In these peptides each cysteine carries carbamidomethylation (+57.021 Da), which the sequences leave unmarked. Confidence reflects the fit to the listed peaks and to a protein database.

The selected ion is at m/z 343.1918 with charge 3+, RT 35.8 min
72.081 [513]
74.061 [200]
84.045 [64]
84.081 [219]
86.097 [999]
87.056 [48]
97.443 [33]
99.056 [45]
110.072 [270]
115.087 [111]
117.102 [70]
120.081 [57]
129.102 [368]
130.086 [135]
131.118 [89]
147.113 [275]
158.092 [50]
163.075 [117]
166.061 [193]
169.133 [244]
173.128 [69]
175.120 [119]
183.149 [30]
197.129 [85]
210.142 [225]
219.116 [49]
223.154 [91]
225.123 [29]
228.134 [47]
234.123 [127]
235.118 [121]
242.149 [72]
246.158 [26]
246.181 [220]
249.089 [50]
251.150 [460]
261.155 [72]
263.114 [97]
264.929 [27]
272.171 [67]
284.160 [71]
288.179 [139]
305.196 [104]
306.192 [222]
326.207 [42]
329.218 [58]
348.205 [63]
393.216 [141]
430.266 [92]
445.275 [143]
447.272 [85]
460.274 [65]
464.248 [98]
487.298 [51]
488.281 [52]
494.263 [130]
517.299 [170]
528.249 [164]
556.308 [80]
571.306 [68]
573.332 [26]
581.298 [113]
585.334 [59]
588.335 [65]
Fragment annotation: [(72.081, "V immonium"), (74.061, "y1^2+"), (84.081, "K-NH3 immonium"), (86.097, "L/I immonium"), (110.072, "H immonium"), (129.102, "y1-H2O"), (130.086, "y1-NH3"), (147.113, "y1"), (169.133, "PV-CO internal"), (197.129, "PV internal"), (223.154, "a2"), (235.118, "HP internal"), (246.181, "y2"), (249.089, "TM[Oxidation] internal"), (251.150, "b2"), (284.160, "PVS internal"), (329.218, "y3-CH4SO"), (348.205, "b3"), (393.216, "y3"), (430.266, "y4-CH4SO"), (447.272, "b4"), (494.263, "y4"), (517.299, "y5-CH4SO"), (581.298, "y5")]
Sequences that fit:
  IHPVSTM[Oxidation]VK (confidence 0.99)
Modifications: oxidation on M7; Chemical formula: C45H78N12O13S; Monoisotopic mass: 1026.5532 Da; Error: +0.4 ppm; Bonds covered: 7 of 8; From protein: L-lactate dehydrogenase B chain (Ldhb, P16125); Position in protein: 271-279; Observed mass: 1026.554 Da; Residues the ladder does not order: I1-H2

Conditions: The sample was obtained from Mus musculus. Sample conditions: material: whole brain lysate immunoprecipitate; treatment: control IgG IP; extract: gel plug in-gel tryptic digest. Proteins were cut into peptides with trypsin. Instrument used: Q Exactive Plus. Fragmentation used: HCD.